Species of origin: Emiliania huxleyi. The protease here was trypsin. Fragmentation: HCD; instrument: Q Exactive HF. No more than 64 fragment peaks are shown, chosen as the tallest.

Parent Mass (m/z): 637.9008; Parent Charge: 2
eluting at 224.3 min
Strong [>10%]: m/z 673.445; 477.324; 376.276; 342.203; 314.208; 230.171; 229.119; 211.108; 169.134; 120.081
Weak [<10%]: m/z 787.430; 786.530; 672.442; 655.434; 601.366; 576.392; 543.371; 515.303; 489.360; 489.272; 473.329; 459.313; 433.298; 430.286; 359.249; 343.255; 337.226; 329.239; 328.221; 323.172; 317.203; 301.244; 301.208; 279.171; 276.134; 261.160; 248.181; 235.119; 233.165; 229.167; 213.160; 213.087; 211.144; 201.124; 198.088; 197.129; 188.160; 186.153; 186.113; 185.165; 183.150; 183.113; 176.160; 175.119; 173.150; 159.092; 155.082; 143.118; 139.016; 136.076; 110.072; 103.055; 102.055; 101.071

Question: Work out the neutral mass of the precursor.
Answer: Mass (neutral) 1273.787 Da, computed as (m/z − 1.00728) × 2.

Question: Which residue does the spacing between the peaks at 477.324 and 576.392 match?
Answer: Peak-to-peak difference 99.068; matches valine (V), residue mass 99.068.

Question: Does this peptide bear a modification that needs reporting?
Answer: The answer is yes: acetylation on the N-terminus and a TMT 6/10/11-plex tag on K9.

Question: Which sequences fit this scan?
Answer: [+42.0106]-SVLFLPVTK[+229.1629]
Estimated confidence: secure, 99%
Competing matches: nothing close

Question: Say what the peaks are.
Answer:
| m/z | ion |
|---|---|
| 211.108 | b2-H2O+ |
| 342.203 | b3+ |
| 230.171 | cleaved tag |
| 229.119 | b2+ |
| 673.445 | y4+ |
| 477.324 | y2+ |
| 120.081 | imm F |
| 376.276 | y1+ |
| 314.208 | a3+ |
| 169.134 | int. PV-CO |
| 233.165 | int. LF-CO |
| 576.392 | y3+ |
| 197.129 | int. PV |
| 261.160 | int. LF |
| 489.272 | b4+ |
| 201.124 | a2+ |
| 183.150 | int. LP-CO |
| 213.160 | int. VL |
| 185.165 | int. VL-CO |
| 786.530 | y5+ |
| 211.144 | int. LP |
| 459.313 | y2-H2O+ |
| 655.434 | y4-H2O+ |
| 337.226 | y4++ |
| 102.055 | a1+ |
| 359.249 | y1-NH3+ |
| 328.221 | y4-H2O++ |

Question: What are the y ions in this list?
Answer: y1, y2, y3, y4 and y5.

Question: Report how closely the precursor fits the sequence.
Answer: The error is +1.7 ppm, given a calculated m/z of 637.8997.

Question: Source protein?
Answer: Uncharacterized protein (EMIHUDRAFT_351316, R1FQI6), residues 2 to 10.